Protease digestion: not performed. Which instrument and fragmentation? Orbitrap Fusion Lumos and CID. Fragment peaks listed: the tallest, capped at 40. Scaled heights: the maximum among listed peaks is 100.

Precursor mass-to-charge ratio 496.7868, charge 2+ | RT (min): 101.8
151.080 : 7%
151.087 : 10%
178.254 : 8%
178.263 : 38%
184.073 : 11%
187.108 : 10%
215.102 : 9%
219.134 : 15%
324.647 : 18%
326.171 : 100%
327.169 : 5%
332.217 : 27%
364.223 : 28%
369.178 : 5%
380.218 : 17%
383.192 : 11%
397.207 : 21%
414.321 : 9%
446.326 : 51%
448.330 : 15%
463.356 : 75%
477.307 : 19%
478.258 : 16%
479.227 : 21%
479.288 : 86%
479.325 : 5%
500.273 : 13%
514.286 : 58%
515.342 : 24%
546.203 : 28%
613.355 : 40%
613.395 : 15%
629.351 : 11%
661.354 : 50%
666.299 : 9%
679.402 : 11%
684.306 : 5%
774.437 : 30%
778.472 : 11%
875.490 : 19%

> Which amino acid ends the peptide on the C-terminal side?
Valine, V.

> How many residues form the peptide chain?
It contains 9 residues.

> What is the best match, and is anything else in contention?
#1 DVVSLFITV | firm, 99%

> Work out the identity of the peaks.
* 187.11 = a2
* 215.10 = b2
* 219.13 = y2
* 332.22 = y3
* 383.19 = b4-H2O
* 479.29 = y4
* 514.29 = b5
* 661.35 = b6
* 679.40 = y6
* 774.44 = b7
* 778.47 = y7
* 875.49 = b8

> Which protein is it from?
Vacuolar protein sorting-associated protein 28 homolog (VPS28, Q9UK41), residues 131 to 139.

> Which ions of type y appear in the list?
y2, y3, y4, y6 and y7.

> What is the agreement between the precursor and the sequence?
Error 0.0 ppm vs. calculated m/z 496.7868.

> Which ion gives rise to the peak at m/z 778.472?
Ion: y7. m/z: 778.472. Corresponds to the last 7 residues (VSLFITV), charge 1+.